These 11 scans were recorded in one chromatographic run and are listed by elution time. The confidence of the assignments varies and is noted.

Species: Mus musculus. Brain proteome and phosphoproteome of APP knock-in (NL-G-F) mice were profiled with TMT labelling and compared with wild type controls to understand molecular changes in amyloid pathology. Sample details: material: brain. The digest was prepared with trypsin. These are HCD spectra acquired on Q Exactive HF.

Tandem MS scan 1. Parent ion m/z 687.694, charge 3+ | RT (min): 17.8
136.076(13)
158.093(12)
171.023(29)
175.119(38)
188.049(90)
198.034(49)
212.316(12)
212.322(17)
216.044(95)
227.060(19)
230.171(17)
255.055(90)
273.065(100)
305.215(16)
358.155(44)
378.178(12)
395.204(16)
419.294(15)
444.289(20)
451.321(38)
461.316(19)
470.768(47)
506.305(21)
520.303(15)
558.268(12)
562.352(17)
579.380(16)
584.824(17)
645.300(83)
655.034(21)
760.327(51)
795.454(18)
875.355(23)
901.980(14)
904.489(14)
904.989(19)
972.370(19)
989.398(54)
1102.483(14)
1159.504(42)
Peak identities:
mz,ion
470.768,b6-98^2
451.321,y1
655.034,prec-98^3
461.316,b1
795.454,y4
584.824,b8-98^2
562.352,y2-17
579.380,y2
305.215,whole tag
520.303,b7-98^2
Candidate sequences: {"(+304.21)-RPQANS(+79.97)VESEQK(+304.21)": "99%"}
Modifications: a TMTpro tag on the N-terminus, phosphorylation on S6 and a TMTpro tag on K12 | Elemental formula: C71[13C]14H144N21[15N]4O31P | Calculated monoisotopic mass: 2060.0549 Da | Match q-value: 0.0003

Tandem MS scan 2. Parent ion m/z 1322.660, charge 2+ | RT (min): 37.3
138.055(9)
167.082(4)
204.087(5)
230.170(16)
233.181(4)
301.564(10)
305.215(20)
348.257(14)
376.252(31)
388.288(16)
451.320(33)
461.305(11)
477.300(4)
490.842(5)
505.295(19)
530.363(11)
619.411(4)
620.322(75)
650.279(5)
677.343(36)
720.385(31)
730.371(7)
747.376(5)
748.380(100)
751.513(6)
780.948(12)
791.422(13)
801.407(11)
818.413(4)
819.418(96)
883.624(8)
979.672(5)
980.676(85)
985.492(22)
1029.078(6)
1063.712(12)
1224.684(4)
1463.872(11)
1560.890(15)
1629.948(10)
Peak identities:
mz,ion
748.380,b5
819.418,b6
980.676,y3
620.322,b3
677.343,b4
451.320,y1
720.385,a5
376.252,b1
985.492,b8-98
305.215,whole tag
505.295,b2
348.257,a1
791.422,a6
1063.712,y4-98
801.407,b6-18
530.363,int PK(+304.21)
1463.872,y8-98
883.624,y2
730.371,b5-18
477.300,a2
Candidate sequences: {"(+304.21)-AEDGAAPS(+79.97)PSSET(+79.97)PK(+304.21)K(+304.21)": "90%"}
Modifications: a TMTpro tag on the N-terminus, phosphorylation on S8, phosphorylation on T13, a TMTpro tag on K15 and a TMTpro tag on K16 | Elemental formula: C89[13C]21H183N21[15N]6O42P2 | Calculated monoisotopic mass: 2643.3016 Da

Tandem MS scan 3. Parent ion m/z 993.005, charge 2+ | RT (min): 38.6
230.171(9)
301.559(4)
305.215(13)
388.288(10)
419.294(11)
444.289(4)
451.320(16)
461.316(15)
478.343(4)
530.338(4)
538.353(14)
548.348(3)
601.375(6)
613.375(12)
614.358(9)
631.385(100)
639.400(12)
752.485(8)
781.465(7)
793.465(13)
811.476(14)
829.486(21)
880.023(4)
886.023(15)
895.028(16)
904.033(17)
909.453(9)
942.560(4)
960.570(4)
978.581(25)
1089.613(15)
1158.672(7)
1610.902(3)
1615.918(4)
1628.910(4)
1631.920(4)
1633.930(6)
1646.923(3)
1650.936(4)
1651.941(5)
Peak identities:
mz,ion
631.385,b3-98
978.581,y6
451.320,y1
461.316,b1
538.353,y2
305.215,whole tag
639.400,y3
909.453,b5-98
752.485,y4
1158.672,y8-98
960.570,y6-18
530.338,b2-18
548.348,b2
Candidate sequences: {"(+304.21)-RST(+79.97)PT(+79.97)PELTSK(+304.21)": "95%"}
Modifications: a TMTpro tag on the N-terminus, phosphorylation on T3, phosphorylation on T5 and a TMTpro tag on K11 | Elemental formula: C67[13C]14H141N17[15N]4O31P2 | Calculated monoisotopic mass: 1983.9929 Da

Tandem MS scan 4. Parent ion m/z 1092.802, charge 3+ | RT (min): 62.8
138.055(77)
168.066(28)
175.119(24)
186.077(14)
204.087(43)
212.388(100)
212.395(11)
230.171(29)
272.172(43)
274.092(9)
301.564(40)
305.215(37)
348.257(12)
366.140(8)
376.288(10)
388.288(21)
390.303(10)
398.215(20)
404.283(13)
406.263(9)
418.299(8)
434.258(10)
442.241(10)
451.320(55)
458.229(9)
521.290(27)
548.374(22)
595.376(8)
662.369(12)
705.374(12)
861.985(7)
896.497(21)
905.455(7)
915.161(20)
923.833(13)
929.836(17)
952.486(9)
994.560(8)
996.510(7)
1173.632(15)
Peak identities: none made
Candidate sequences: no confident match

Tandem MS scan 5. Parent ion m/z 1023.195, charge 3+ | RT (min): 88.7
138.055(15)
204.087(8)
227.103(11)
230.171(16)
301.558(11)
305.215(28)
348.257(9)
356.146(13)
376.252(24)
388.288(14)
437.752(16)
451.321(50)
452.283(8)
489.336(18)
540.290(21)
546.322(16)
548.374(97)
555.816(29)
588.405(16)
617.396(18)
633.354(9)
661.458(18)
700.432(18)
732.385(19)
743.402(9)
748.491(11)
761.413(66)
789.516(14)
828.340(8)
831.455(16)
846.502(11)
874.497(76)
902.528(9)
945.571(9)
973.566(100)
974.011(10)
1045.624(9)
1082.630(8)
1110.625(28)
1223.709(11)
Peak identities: none made
Candidate sequences: unknown

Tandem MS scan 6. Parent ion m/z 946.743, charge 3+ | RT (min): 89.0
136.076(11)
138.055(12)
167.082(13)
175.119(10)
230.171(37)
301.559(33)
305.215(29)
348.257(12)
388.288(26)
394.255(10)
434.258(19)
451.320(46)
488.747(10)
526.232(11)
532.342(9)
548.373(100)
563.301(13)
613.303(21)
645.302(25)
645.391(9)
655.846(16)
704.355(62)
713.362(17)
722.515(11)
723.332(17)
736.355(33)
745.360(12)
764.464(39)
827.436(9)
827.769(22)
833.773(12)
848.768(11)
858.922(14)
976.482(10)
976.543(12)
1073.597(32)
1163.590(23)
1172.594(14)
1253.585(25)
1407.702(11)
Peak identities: none made
Candidate sequences: none found

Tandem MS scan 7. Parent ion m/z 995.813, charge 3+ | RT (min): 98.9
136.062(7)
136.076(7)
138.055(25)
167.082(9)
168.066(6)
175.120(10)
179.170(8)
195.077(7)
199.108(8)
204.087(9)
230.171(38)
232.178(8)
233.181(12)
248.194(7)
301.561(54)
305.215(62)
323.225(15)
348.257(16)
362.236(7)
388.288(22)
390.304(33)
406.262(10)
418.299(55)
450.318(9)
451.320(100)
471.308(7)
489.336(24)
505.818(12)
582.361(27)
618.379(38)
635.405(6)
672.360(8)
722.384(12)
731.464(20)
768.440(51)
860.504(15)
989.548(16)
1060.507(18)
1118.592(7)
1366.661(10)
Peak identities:
mz,ion
451.320,y1
305.215,whole tag
418.299,b1
768.440,y3
618.379,b3
390.304,a1
582.361,y2
489.336,b2
731.464,b4
1060.507,b17-98^2
989.548,b6
860.504,b5
672.360,b9-98^2
1118.592,b7
Candidate sequences: {"(+304.21)-IAELEEERS(+79.97)QGSTSNSDWMK(+304.21)": "60%", "(+304.21)-IAELEEERSQGSTS(+79.97)NSDWMK(+304.21)": "10%", "(+304.21)-IAELEEERSQGSTSNS(+79.97)DWMK(+304.21)": "10%", "(+304.21)-IAELEEERSQGS(+79.97)TSNSDWMK(+304.21)": "10%"}

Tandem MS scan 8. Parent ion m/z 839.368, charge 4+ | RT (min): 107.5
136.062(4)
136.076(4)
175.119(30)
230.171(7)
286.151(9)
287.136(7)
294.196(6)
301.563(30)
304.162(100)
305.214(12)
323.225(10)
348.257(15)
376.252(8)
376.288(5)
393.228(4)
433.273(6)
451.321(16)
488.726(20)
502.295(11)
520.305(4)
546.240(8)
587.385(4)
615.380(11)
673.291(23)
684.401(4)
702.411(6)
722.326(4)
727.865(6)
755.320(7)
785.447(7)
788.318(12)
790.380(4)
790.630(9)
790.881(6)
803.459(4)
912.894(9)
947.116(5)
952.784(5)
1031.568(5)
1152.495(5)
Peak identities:
mz,ion
304.162,y2
175.119,y1
488.726,y8^2
348.257,a1
305.214,whole tag
615.380,b4-98
502.295,b3-98
286.151,y2-18
376.252,b1
546.240,y9^2
287.136,y2-17
702.411,b5-98
433.273,b2
1031.568,b8-98
136.076,immonium Y
803.459,b6-98
Candidate sequences: {"(+304.21)-AGS(+79.97)ISTLDSLDFARYS(+79.97)DDGNRETDER": "20%", "(+304.21)-AGS(+79.97)ISTLDS(+79.97)LDFARYSDDGNRETDER": "20%", "(+304.21)-AGS(+79.97)ISTLDSLDFARY(+79.97)SDDGNRETDER": "10%", "(+304.21)-AGSIS(+79.97)TLDSLDFARYS(+79.97)DDGNRETDER": "10%"}

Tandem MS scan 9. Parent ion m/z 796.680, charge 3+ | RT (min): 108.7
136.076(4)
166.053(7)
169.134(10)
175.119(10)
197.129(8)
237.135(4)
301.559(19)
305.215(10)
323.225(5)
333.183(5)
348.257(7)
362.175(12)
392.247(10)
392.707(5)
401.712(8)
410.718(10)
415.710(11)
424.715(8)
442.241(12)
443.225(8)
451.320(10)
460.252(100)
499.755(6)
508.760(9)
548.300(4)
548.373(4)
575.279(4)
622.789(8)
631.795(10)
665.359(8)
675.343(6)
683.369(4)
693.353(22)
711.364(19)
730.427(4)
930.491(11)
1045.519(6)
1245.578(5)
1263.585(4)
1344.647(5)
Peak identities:
mz,ion
460.252,y4
711.364,b4-98
442.241,y4-18
930.491,y8
175.119,y1
305.215,whole tag
392.247,b1
424.715,b5-98^2
443.225,y4-17
1045.519,y9
1245.578,y11-98
1344.647,y12-98
575.279,y5
548.300,b3-98
136.076,immonium Y
237.135,int HV
Candidate sequences: {"(+304.21)-SSS(+79.97)YHVS(+79.97)MDLLEDPTSR": "55%", "(+304.21)-SS(+79.97)SYHVS(+79.97)MDLLEDPTSR": "40%"}

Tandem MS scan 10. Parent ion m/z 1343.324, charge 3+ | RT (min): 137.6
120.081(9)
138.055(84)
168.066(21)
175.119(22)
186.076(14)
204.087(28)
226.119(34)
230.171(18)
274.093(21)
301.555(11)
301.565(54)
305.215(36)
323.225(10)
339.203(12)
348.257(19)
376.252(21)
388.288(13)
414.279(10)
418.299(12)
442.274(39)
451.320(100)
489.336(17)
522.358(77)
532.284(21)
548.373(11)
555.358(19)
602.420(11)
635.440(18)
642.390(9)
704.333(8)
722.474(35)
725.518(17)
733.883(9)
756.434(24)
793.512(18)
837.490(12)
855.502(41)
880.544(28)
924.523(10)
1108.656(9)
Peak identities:
mz,ion
451.320,y1
522.358,y2
855.502,b5
442.274,b1
305.215,whole tag
722.474,y4
226.119,int PQ
880.544,y6
756.434,b4
555.358,b2
635.440,y3
793.512,y5
837.490,b5-18
339.203,int PQL
924.523,b6-18
414.279,a1
1108.656,y8
642.390,b3
Candidate sequences: {"(+304.21)-HLSNVSS(+79.97)TGSIDM(+15.99)VDS(+79.97)PQLATLADEVSASLAK(+304.21)": "20%", "(+304.21)-HLSNVS(+79.97)STGSIDM(+15.99)VDS(+79.97)PQLATLADEVSASLAK(+304.21)": "15%", "(+304.21)-HLSNVSST(+79.97)GSIDM(+15.99)VDS(+79.97)PQLATLADEVSASLAK(+304.21)": "10%", "(+304.21)-HLSNVSSTGS(+79.97)IDM(+15.99)VDS(+79.97)PQLATLADEVSASLAK(+304.21)": "10%"}

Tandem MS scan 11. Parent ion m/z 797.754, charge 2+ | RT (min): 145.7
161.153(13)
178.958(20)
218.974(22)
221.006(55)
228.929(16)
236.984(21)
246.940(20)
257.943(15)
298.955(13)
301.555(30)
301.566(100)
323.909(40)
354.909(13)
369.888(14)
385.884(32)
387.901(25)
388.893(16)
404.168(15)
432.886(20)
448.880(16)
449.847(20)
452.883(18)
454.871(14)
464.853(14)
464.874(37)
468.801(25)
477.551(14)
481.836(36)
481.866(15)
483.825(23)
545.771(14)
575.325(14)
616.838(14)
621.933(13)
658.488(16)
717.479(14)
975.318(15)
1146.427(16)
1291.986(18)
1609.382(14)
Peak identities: none made
Candidate sequences: unknown